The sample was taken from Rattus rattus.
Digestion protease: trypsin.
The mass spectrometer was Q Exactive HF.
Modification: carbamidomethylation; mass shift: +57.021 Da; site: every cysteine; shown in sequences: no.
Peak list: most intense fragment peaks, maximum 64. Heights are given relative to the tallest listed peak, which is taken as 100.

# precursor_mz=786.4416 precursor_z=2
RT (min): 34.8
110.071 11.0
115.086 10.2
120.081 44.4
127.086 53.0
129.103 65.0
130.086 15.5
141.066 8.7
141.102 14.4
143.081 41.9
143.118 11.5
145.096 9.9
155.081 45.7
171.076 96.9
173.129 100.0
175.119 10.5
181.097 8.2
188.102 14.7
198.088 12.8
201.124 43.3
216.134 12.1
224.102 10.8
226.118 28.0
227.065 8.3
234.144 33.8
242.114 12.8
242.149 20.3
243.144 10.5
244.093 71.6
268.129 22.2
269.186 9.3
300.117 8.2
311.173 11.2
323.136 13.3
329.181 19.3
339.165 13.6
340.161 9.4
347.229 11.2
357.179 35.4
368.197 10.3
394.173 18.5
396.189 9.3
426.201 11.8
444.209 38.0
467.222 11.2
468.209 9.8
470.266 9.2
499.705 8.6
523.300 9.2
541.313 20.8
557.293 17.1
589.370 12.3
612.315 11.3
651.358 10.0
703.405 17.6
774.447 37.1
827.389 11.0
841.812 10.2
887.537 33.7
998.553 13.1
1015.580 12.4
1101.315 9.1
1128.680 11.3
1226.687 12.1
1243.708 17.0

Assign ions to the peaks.
234.144 y2 | 347.229 y3 | 589.370 y5 | 703.405 y6 | 774.447 y7 | 887.537 y8 | 1015.580 y9 | 1128.680 y10 | 1243.708 y11 | 201.124 b2 | 329.181 b3 | 444.209 b4 | 557.293 b5 | 129.103 y1-H2O | 130.086 y1-NH3 | 216.134 y2-H2O | 998.553 y9-NH3 | 1226.687 y11-NH3 | 311.173 b3-H2O | 426.201 b4-H2O | 173.129 a2 | 357.179 internal-LQD

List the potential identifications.
SLQDLQLANNKISK
Probability correct: 99%

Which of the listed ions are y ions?
y2, y3, y5, y6, y7, y8, y9, y10 and y11.

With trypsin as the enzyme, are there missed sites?
The sequence shows 1: after K11.

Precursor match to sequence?
Error +0.5 ppm vs. calculated m/z 786.4412.